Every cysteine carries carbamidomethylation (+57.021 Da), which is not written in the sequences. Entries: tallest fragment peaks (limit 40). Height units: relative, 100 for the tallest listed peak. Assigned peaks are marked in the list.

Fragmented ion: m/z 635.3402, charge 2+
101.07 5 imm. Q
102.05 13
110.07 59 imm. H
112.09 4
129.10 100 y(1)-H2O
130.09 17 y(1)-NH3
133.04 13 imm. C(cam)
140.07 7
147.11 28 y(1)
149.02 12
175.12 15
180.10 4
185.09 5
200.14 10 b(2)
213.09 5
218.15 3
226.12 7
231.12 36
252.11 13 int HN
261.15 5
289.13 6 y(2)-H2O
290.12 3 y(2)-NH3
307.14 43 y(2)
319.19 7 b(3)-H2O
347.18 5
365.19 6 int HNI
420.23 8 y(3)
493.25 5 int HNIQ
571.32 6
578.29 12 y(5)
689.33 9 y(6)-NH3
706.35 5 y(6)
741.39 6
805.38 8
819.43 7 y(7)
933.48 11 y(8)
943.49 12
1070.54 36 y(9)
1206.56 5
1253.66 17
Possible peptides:
- AKHNIQGTLCK | 0.99
Calculated monoisotopic mass: 1268.6659 Da
Error: -0.1 ppm
Bond coverage: 8 of 10
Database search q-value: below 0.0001
Source protein: Putative placenta-specificprotein 8 protein (C15 protein) (Onzin) (G4VTB5)
Protein positions: 72-82
Taxon: Schistosoma mansoni

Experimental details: In terms of species, the sample is from Schistosoma mansoni. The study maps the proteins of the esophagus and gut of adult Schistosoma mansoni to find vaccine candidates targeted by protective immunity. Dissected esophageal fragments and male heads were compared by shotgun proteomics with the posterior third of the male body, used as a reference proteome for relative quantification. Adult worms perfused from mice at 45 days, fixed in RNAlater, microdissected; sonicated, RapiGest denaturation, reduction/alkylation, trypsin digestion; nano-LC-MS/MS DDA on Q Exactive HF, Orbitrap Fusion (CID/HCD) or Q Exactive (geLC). Sample details: material: male posterior third (back end); time: adult, 45 days after mouse infection; sex: male. Protein digestion was performed with trypsin.